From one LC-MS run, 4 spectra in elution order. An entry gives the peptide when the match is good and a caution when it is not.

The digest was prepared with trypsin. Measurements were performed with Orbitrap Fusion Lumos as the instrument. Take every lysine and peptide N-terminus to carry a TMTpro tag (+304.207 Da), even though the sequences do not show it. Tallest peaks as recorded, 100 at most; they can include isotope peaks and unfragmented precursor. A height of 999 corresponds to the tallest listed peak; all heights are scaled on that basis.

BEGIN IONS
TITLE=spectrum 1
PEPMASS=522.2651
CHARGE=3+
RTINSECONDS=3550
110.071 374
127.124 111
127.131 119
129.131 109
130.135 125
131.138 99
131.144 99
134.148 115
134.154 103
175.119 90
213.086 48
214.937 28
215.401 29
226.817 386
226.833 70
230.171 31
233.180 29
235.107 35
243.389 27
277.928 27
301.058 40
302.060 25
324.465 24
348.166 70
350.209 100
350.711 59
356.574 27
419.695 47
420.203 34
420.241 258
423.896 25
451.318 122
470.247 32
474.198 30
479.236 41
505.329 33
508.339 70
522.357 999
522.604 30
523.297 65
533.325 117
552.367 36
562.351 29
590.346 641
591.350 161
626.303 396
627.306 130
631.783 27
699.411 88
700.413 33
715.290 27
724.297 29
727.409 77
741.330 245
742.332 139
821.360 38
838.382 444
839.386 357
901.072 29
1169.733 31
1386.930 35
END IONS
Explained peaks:
175.119,y1
479.236,y3
626.303,y4
741.330,y5
838.382,y6
419.695,y6++
420.241,b1
533.325,b2
590.346,b3
727.409,b4
470.247,b6++
348.166,y2-NH3
724.297,y5-NH3
821.360,y6-NH3
505.329,a2
562.351,a3
699.411,a4
213.086,PD internal
474.198,PDFN internal
110.071,imm(H)
127.124,tag reporter
127.131,tag reporter
129.131,tag reporter
130.135,tag reporter
131.138,tag reporter
131.144,tag reporter
134.148,tag reporter
134.154,tag reporter
591.350,b3 isotope
627.306,y4 isotope
700.413,a4 isotope
742.332,y5 isotope
839.386,y6 isotope
Sequence: DLGHPDFNW(kyn)R - probable
Precursor error: -1.3 ppm; Backbone bonds with an ion: 8 of 9; Protein match: PorV/PorQ family protein (Bd3145, Q6MIL0)

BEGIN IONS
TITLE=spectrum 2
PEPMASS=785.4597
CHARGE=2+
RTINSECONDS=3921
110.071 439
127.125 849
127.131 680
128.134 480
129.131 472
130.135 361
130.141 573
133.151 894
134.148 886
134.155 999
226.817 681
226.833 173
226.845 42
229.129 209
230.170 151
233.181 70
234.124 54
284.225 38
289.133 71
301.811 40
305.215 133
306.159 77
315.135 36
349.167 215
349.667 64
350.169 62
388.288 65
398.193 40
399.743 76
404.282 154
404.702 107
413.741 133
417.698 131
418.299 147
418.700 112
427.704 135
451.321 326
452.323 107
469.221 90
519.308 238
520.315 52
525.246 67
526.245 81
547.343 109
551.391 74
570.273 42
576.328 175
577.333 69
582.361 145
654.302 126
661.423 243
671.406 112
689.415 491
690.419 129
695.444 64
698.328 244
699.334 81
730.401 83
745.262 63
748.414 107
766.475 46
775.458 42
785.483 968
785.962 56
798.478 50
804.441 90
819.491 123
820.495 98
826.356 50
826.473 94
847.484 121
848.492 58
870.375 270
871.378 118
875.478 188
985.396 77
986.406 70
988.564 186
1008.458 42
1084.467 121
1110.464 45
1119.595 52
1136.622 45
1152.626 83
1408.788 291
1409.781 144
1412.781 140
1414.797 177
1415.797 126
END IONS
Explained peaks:
451.321,y1
582.361,y2
695.444,y3
766.475,y4
1152.626,y7
418.299,b1
547.343,b2
804.441,b4
875.478,b5
988.564,b6
1119.595,b7
847.484,a5
305.215,whole tag
127.125,tag reporter
127.131,tag reporter
128.134,tag reporter
129.131,tag reporter
130.135,tag reporter
130.141,tag reporter
133.151,tag reporter
134.148,tag reporter
134.155,tag reporter
452.323,y1 isotope
848.492,a5 isotope
Sequence: LEQQ(deam)ALMK - favoured; else LEQ(deam)QALMK - outside chance

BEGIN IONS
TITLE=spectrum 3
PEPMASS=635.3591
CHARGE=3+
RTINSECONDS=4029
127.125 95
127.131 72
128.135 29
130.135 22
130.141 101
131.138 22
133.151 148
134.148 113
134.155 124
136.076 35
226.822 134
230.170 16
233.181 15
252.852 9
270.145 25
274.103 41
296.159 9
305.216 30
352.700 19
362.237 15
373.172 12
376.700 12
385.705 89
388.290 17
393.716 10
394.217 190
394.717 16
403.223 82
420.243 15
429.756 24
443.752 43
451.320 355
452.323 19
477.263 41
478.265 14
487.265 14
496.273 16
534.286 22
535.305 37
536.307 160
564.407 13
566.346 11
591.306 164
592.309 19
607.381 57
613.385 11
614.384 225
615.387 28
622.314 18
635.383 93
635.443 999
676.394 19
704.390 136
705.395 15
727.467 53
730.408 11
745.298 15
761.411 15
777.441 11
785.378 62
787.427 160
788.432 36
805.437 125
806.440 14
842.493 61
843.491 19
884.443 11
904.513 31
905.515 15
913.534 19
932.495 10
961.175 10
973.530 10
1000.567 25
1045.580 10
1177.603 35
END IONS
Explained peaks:
451.320,y1
614.384,y2
727.467,y3
842.493,y4
913.534,y5
1000.567,y6
362.237,b1
477.263,b2
591.306,b3
704.390,b4
805.437,b5
904.513,b6
1177.603,b9
787.427,b5-H2O
973.530,b7-H2O
676.394,a4
777.441,a5
274.103,SAD internal
373.172,VSAD internal
136.076,imm(Y)
305.216,whole tag
127.125,tag reporter
127.131,tag reporter
128.135,tag reporter
130.135,tag reporter
130.141,tag reporter
131.138,tag reporter
133.151,tag reporter
134.148,tag reporter
134.155,tag reporter
452.323,y1 isotope
478.265,b2 isotope
592.309,b3 isotope
615.387,y2 isotope
705.395,b4 isotope
788.432,b5-H2O isotope
806.440,b5 isotope
843.491,y4 isotope
905.515,b6 isotope
Sequence: GN(deam)NLTVSADLYK - probable
Precursor error: +0.4 ppm; Backbone bonds with an ion: 11 of 11

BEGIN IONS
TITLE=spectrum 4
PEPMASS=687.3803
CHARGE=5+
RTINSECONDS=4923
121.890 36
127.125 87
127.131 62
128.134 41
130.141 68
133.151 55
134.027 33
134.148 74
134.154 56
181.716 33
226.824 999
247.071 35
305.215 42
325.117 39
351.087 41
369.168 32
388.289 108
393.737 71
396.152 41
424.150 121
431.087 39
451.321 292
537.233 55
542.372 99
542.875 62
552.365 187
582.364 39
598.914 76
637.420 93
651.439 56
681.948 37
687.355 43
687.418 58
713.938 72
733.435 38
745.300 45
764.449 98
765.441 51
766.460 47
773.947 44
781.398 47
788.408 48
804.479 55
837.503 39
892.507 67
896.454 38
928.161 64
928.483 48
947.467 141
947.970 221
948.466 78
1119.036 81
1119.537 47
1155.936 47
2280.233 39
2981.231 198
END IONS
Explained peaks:
451.321,y1
552.365,y2
651.439,y3
542.372,y4++
598.914,y5++
713.938,y7++
733.435,b4
804.479,b5
947.467,b16++
1119.036,b19++
928.161,b21+++
305.215,whole tag
127.125,tag reporter
127.131,tag reporter
128.134,tag reporter
130.141,tag reporter
133.151,tag reporter
134.148,tag reporter
134.154,tag reporter
542.875,y4++ isotope
947.970,b16++ isotope
948.466,b16++ 2nd isotope
1119.537,b19++ isotope
Sequence: VLESAIANAEHNDGAD(-h2o)IDDLKVTK - outside chance; else VLESAIANAEHND(-h2o)GADIDDLKVTK - outside chance; else VLESAIANAE(-h2o)HNDGADIDDLKVTK - outside chance